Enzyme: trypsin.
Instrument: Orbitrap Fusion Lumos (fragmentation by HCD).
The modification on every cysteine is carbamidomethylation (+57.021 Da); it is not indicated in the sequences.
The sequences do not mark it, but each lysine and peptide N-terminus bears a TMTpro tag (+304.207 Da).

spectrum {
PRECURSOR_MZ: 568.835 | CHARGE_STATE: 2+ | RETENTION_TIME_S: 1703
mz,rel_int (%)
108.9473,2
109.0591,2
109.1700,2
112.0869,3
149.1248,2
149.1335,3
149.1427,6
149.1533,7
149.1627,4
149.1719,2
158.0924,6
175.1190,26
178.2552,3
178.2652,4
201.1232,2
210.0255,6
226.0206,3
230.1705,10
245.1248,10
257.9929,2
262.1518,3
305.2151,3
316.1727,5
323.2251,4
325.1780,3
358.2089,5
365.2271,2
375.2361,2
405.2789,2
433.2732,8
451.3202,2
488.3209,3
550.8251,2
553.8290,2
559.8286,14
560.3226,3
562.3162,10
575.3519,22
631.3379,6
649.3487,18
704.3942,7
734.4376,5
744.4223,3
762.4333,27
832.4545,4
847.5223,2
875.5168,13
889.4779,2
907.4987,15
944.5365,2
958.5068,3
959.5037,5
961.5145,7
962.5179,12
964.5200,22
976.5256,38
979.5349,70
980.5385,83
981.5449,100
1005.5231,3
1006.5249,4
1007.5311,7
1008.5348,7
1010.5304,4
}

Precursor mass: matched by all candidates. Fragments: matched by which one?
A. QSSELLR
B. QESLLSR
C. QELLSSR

B

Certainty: 99%
Ion assignments: y(1)+ at 175.1190, y(2)+ at 262.1518, y(3)+ at 375.2361, y(4)+ at 488.3209, y(5)+ at 575.3519, y(6)+ at 704.3942, b(1)+ at 433.2732, b(2)+ at 562.3162, b(3)+ at 649.3487, b(4)+ at 762.4333, b(5)+ at 875.5168, y(1)-NH3+ at 158.0924, y(2)-NH3+ at 245.1248, y(3)-NH3+ at 358.2089, b(3)-H2O+ at 631.3379, b(4)-H2O+ at 744.4223, b(6)-H2O+ at 944.5365, a(1)+ at 405.2789, a(4)+ at 734.4376, a(5)+ at 847.5223, precursor-H2O++ at 559.8286, precursor-NH3++ at 560.3226, Imm-R-NH3 at 112.0869, intact tag at 305.2151